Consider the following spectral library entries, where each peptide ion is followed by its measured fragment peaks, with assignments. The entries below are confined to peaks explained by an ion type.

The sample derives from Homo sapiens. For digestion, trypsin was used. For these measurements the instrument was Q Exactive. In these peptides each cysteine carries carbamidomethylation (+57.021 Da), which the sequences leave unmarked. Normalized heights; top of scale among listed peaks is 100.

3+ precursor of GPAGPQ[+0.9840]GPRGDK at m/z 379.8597
130.0862 20 y1-17
147.1126 15 y1
155.0814 100 b2
199.1077 22 internal-PQ[+0.9840]-28
226.1181 15 b3
227.1023 19 internal-PQ[+0.9840]
284.1238 13 internal-GPQ[+0.9840]
428.2212 4 y8^2
456.7276 2 y9^2
572.3131 19 y5
611.3228 4 y6-18
629.3356 99 y6
740.3671 18 y7-18
758.3795 58 y7
855.4276 5 y8
Probability correct: 99%